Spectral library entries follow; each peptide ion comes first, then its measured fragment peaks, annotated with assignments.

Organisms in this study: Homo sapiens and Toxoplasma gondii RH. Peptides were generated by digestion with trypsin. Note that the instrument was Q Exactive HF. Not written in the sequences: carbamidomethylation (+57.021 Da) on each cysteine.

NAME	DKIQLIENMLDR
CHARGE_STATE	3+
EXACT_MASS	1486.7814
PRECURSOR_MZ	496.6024
[561.340, 100%]
[777.357, 84%] <y6>
[648.314, 53%] <y5>
[760.334, 49%] <y6-NH3>
[598.357, 28%] <b5>
[403.231, 23%] <y3>
[674.425, 22%]
[581.332, 19%] <b5-NH3>
[534.270, 18%] <y4>
[302.151, 17%]
[435.200, 15%]
[485.272, 15%] <b4>
[120.081, 15%]
[207.113, 14%]
[432.204, 14%]
[298.140, 14%]
[922.406, 13%]
[468.252, 13%]
[631.293, 12%] <y5-NH3>
[837.392, 12%]
[665.363, 12%]
[175.119, 11%] <y1>
[548.282, 10%]
[610.301, 9%]
[415.236, 9%]
[518.294, 9%]
[788.328, 8%]
[773.395, 8%]
[387.241, 8%]
[700.390, 7%]
[543.237, 7%]
[476.274, 7%]
[242.150, 6%] <internal IQ>
[129.103, 6%]
[739.343, 6%]
[290.145, 5%] <y2>
[742.316, 5%]
[587.306, 5%]
[589.360, 5%]
[357.214, 5%] <b3>
[199.181, 5%]
[147.113, 5%]
[511.323, 5%]
[570.363, 5%] <a5>
[339.203, 5%] <b3-H2O>
[316.151, 4%] <y5-NH3++>
[464.284, 4%]
[260.197, 4%]
[712.431, 4%]
[651.307, 4%]
[363.187, 4%]
[244.131, 4%] <b2>
[520.286, 4%]
[226.119, 3%] <b2-H2O>
[447.258, 3%]
[136.076, 3%]
[381.217, 3%]
[110.072, 3%]
[553.335, 3%]
[275.208, 3%]
[407.266, 3%]
[130.087, 3%]
[488.239, 3%]
[426.163, 3%]
ID confidence: firm, 99%

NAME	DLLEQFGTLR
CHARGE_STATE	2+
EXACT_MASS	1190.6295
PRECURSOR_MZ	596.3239
[850.442, 100%] <y7>
[721.402, 61%] <y6>
[963.528, 58%] <y8>
[593.342, 27%] <y5>
[891.497, 25%]
[832.433, 19%] <y7-H2O>
[201.124, 15%] <a2>
[704.377, 14%] <y6-NH3>
[446.273, 12%] <y4>
[377.000, 11%]
[654.839, 10%]
[1004.581, 10%]
[804.458, 10%]
[229.119, 8%] <b2>
[735.417, 7%]
[733.427, 7%]
[501.303, 6%]
[428.289, 6%]
[620.347, 5%]
[120.081, 5%] <imm F>
[175.120, 4%] <y1>
[808.391, 4%]
[780.368, 4%]
[325.188, 4%]
[352.197, 4%] <y6-H2O++>
[789.439, 3%]
[215.139, 3%] <internal TL>
[342.202, 3%] <b3>
[344.198, 3%]
[136.076, 3%]
[606.324, 3%]
[129.103, 3%]
[370.208, 3%]
[147.113, 3%]
[233.165, 3%]
[643.327, 3%]
[494.234, 2%]
[243.134, 2%] <internal LE>
[288.204, 2%] <y2>
[272.172, 2%]
[728.419, 2%]
[173.129, 2%]
[687.361, 2%]
[520.022, 2%]
[110.072, 2%]
[130.087, 2%]
[603.270, 2%]
[659.320, 2%]
[261.160, 2%]
[391.239, 2%]
[588.312, 2%]
[578.254, 2%]
[261.973, 2%]
[404.994, 2%]
[544.287, 2%]
[284.161, 2%]
[575.352, 2%]
[483.297, 1%]
[371.191, 1%] <internal LEQ>
[310.177, 1%]
[260.196, 1%]
[389.251, 1%] <y3>
[481.235, 1%]
[362.211, 1%]
ID confidence: firm, 99%